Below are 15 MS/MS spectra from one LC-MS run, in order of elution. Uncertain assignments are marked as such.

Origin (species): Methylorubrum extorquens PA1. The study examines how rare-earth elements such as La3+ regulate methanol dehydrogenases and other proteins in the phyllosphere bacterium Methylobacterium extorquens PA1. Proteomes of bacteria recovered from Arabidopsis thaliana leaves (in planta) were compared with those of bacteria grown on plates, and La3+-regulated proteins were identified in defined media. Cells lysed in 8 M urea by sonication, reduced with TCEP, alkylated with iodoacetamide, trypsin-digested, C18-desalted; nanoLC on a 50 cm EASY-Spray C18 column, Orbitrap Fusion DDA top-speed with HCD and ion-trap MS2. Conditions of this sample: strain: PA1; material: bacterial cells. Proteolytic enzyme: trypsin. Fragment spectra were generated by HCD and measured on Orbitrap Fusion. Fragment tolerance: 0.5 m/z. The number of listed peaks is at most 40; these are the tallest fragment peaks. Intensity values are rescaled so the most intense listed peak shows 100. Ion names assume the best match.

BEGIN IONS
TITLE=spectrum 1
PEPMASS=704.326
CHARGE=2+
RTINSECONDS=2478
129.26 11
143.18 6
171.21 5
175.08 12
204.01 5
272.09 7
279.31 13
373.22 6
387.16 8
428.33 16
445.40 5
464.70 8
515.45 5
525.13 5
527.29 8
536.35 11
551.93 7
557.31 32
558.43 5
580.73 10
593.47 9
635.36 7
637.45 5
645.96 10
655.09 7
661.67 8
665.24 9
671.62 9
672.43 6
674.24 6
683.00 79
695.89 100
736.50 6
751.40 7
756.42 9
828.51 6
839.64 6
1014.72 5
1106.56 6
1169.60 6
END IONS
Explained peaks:
* 175.08 = y1
* 387.16 = y6^2
* 428.33 = y3
* 536.35 = b5
* 557.31 = y4
* 558.43 = y4 M+1
* 580.73 = y10^2
* 635.36 = b6
* 736.50 = b7
* 756.42 = y6-NH3
Potential peptides:
#1 (+43.01)-GFGC(+57.02)AVTDEPRR 0.85
#2 something unlisted 0.15
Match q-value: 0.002; Residues the ladder does not order: G1-F2, G3-A5, P10-R11

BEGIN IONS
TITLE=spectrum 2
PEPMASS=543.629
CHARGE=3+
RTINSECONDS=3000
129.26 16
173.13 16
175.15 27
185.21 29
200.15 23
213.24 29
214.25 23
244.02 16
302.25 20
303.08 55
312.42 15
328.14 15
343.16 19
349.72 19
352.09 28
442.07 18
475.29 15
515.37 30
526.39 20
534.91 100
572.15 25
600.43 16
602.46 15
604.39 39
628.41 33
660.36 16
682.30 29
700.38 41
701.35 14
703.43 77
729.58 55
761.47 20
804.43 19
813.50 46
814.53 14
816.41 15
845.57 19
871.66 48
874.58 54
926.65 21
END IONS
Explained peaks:
* 175.15 = y1
* 303.08 = y2 or y5^2
* 343.16 = a3
* 475.29 = y4
* 604.39 = y5
* 682.30 = b6-H2O
* 700.38 = b6
* 701.35 = b6 M+1
* 703.43 = y6
* 813.50 = b7
* 814.53 = b7 M+1
* 816.41 = y7
* 926.65 = b8
Potential peptides:
#1 (+43.01)-NRGDLTILVEGDKR 0.70
#2 something unlisted 0.30

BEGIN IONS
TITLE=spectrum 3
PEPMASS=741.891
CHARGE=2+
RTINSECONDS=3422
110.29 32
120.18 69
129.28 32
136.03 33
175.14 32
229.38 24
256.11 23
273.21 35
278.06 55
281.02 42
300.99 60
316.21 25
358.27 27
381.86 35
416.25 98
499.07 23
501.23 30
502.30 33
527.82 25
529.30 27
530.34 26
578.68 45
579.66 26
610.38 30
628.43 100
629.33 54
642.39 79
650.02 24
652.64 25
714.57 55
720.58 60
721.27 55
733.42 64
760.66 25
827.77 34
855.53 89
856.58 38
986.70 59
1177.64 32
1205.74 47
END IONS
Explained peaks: none
Potential peptides: no reliable match

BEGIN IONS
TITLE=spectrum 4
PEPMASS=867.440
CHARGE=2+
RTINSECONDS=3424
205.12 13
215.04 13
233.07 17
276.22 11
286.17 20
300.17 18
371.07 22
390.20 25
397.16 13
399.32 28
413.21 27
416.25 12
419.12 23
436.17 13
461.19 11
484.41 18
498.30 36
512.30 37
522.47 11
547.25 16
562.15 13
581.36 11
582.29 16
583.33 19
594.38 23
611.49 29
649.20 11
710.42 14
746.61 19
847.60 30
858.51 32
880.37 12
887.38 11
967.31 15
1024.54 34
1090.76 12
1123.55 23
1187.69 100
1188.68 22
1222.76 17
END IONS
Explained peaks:
* 215.04 = b2
* 286.17 = b3
* 390.20 = y3
* 399.32 = b4
* 484.41 = a5 or y9^2
* 512.30 = b5
* 583.33 = a6
* 611.49 = b6
* 710.42 = b7
* 858.51 = precursor-H2O^2
* 880.37 = y8
* 967.31 = y9
* 1024.54 = y10
* 1123.55 = y11
* 1222.76 = y12
Potential peptides:
#1 VDALIVVGSSNSSN(+0.98)SQR 0.80
#2 VDALIVVGSSN(+0.98)SSNSQR 0.15
Taxon: Methylorubrum extorquens

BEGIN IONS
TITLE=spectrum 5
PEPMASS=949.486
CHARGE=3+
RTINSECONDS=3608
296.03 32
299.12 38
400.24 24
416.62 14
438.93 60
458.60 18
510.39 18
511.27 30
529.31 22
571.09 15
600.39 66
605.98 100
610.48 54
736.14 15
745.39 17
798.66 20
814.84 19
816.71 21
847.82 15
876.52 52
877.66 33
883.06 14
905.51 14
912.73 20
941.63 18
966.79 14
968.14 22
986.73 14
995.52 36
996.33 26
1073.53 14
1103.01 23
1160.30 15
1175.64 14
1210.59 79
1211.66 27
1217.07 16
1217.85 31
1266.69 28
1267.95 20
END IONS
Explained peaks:
* 438.93 = y7^2
* 510.39 = b5-H2O
* 511.27 = y13^3 or b5-NH3
* 814.84 = y14^2
* 876.52 = y7
* 877.66 = y7 M+1
* 883.06 = y15^2
* 986.73 = y18-H2O^2
* 995.52 = y18^2
* 1073.53 = y20^2 or b22-H2O^2
* 1217.07 = y23^2
* 1266.69 = y24^2
Potential peptides:
#1 LSLVDDGGVGPAHPWQGSPVPPEHQIR as its M+1 isotope 0.90
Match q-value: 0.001; Taxon: Methylorubrum extorquens; Residues the ladder does not order: L1-L3, D5-V9, G10-A12, P14-V20, P21-R27

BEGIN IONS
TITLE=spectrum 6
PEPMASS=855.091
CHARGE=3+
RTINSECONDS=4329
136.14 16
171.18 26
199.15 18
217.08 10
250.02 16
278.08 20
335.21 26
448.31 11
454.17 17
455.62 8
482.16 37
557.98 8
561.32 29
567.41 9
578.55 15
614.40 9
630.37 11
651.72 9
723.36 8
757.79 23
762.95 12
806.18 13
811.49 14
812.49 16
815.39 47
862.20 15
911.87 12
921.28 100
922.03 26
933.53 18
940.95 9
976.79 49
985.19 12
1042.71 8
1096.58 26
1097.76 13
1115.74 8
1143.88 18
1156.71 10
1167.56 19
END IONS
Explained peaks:
* 136.14 = imm. Y
* 278.08 = b2
* 335.21 = b3
* 482.16 = b4
* 561.32 = y5
* 614.40 = y17^3
* 723.36 = b6
* 757.79 = y14^2
* 762.95 = y21^3
* 811.49 = y7
* 815.39 = y15^2
* 921.28 = y17^2
* 985.19 = y18^2
* 1143.88 = y21^2
* 1156.71 = y10
Potential peptides:
#1 (+57.02)-GYGFIQPDDGGKDVFVHISAVER 0.70
#2 something unlisted 0.30

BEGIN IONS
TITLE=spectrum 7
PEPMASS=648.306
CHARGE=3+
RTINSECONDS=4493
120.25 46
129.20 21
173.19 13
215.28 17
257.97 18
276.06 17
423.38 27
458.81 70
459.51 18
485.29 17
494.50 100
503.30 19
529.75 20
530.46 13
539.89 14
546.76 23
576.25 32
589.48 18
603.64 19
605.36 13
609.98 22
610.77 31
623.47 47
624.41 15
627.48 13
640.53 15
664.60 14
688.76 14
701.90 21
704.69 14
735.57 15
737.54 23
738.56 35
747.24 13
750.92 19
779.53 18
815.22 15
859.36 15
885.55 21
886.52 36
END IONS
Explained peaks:
* 120.25 = imm. F
* 423.38 = y3
* 458.81 = b8^2
* 485.29 = b9-H2O^2
* 494.50 = b9^2
* 529.75 = b10^2
* 603.64 = b11^2
* 623.47 = y5
* 624.41 = y5 M+1
* 704.69 = b13^2
* 738.56 = y6
* 885.55 = y7
Potential peptides:
#1 (+43.01)-DHPHGLTDAAFDSLFTR 0.55
#2 something unlisted 0.45

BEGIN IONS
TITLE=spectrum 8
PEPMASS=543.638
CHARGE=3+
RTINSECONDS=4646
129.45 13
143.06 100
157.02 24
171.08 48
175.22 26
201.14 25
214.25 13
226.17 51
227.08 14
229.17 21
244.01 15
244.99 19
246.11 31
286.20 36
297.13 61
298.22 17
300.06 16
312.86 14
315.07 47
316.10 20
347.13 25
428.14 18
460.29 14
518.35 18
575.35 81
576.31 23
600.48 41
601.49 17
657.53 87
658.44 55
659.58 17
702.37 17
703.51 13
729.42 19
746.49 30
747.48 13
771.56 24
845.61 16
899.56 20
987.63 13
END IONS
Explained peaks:
* 143.06 = a2
* 171.08 = b2
* 175.22 = y1
* 229.17 = y2-NH3
* 246.11 = y2
* 286.20 = b3
* 347.13 = y3
* 460.29 = y4
* 575.35 = y5
* 576.31 = y5 M+1
* 729.42 = y6-NH3
* 746.49 = y6
* 747.48 = y6 M+1
* 845.61 = y7
* 899.56 = y8-NH3
* 987.63 = y9
Potential peptides:
#1 GIDLATAAAVK(+43.01)DITAR 0.85
#2 something unlisted 0.15
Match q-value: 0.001; Residues the ladder does not order: G1-I2, L4-A7

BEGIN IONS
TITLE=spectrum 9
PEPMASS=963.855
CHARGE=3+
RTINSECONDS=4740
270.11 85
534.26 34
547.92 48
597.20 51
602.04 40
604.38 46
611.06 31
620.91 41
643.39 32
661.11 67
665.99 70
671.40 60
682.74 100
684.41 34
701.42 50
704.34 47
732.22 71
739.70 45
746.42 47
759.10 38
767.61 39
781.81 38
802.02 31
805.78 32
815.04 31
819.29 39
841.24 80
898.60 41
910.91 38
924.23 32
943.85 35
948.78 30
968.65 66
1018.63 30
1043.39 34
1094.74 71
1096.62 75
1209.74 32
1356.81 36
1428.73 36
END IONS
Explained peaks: none
Potential peptides: unidentified

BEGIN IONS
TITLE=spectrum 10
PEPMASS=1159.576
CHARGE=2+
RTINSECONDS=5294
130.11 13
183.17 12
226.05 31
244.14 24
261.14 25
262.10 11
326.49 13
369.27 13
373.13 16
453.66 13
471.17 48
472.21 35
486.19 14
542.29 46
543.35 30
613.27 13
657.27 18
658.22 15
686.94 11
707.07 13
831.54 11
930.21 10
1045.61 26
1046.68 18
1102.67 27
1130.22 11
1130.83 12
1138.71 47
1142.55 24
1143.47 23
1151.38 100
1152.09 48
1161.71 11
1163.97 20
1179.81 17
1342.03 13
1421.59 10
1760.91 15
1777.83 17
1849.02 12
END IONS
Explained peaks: none
Potential peptides: no confident match

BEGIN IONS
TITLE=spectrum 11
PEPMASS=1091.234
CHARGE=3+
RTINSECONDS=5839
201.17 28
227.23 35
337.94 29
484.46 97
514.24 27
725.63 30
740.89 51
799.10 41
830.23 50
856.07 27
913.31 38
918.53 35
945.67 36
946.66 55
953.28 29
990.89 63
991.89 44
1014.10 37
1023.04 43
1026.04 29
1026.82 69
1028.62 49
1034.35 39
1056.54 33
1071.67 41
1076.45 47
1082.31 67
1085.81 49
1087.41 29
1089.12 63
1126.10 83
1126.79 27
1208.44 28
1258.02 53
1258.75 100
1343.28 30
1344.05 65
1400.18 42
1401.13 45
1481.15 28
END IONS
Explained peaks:
* 484.46 = y4
* 725.63 = y6
* 953.28 = y18-H2O^2 or y28^3
* 990.89 = y19^2
* 1026.04 = y20^2
* 1126.10 = y22^2
* 1258.02 = y24^2
* 1343.28 = y26^2
* 1400.18 = y27^2
* 1481.15 = y14
Potential peptides:
#1 TAQDGNGLTYAQ(+0.98)AGVDIDAGNALVETIKPLVR 0.15
#2 TAQDGN(+0.98)GLTYAQAGVDIDAGNALVETIKPLVR 0.15
#3 TAQDGNGLTYAQAGVDIDAGN(+0.98)ALVETIKPLVR 0.05
#4 something unlisted 0.65

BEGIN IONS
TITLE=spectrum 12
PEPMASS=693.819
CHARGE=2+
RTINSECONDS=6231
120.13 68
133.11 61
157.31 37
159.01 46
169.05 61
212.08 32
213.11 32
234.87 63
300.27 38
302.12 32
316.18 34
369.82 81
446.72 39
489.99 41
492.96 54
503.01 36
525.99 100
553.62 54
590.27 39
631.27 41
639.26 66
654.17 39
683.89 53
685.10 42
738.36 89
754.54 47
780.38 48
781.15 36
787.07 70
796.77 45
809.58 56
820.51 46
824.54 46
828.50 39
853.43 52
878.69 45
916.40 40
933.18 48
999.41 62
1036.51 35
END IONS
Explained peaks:
* 133.11 = y2
* 369.82 = b3
* 590.27 = y7
Potential peptides:
#1 (+43.01)-DPNWQLVATDAGG 0.35
#2 something unlisted 0.65

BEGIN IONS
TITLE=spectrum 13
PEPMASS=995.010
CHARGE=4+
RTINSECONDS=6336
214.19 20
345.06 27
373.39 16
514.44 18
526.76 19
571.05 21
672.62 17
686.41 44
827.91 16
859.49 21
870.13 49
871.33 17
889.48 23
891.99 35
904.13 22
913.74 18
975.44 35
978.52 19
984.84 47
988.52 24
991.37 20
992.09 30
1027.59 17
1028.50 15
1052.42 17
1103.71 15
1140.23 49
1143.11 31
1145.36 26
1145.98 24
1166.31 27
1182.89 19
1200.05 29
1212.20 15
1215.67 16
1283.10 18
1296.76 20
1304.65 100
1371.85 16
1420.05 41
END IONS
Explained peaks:
* 214.19 = b2
* 345.06 = b3
* 514.44 = b10^2
* 526.76 = y9^2
* 571.05 = b11^2
* 870.13 = y23^3
* 889.48 = y8
* 1027.59 = b10
* 1052.42 = y9
* 1145.36 = y31^3
* 1304.65 = y23^2
Potential peptides:
#1 (+43.01)-GLMAKPSGEIIETPIISNFKEGLDVLEYFNSTHGAR 0.35
#2 something unlisted 0.65

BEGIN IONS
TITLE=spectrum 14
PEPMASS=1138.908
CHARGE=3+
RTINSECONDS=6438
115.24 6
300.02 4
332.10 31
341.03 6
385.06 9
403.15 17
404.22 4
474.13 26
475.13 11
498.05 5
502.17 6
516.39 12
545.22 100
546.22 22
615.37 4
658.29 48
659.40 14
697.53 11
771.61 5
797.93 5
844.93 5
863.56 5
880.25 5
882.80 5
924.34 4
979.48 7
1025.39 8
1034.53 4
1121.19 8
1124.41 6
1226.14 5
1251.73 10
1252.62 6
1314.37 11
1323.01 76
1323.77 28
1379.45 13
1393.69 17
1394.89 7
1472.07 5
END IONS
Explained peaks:
* 115.24 = a1
* 341.03 = b3-H2O
* 474.13 = b4
* 475.13 = b4 M+1
* 545.22 = b5
* 546.22 = b5 M+1
* 658.29 = b6
* 659.40 = b6 M+1
* 697.53 = y14^2
* 771.61 = b7
* 797.93 = y23^3
* 1226.14 = b23^2
* 1323.01 = y26^2
* 1379.45 = y27^2
* 1393.69 = y14
Potential peptides:
#1 (+43.01)-VSEDALIPVGAEITADHFIPGQFVDVTGTSTGK 0.40
#2 something unlisted 0.60

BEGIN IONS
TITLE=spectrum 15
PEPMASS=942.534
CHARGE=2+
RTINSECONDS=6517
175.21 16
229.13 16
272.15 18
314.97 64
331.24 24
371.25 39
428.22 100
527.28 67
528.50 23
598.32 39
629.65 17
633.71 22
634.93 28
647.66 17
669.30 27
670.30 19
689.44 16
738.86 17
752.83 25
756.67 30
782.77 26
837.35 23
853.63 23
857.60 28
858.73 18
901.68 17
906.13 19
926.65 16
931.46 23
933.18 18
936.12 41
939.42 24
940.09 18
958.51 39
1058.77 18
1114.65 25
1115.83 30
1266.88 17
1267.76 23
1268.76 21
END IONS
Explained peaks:
* 175.21 = y1
* 314.97 = b3
* 331.24 = y3
* 428.22 = b4
* 527.28 = b5
* 598.32 = b6
* 634.93 = y14-H2O^2
* 669.30 = b7
* 756.67 = y8
* 857.60 = y9
* 858.73 = y9 M+1
* 958.51 = y10
* 1114.65 = y12
Potential peptides:
#1 (+43.01)-GDVIVAATGVTTGALLAGVR 0.90
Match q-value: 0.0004; Taxon: Methylorubrum extorquens; Residues the ladder does not order: G1-V3, G9-V10, G13-A17, G18-V19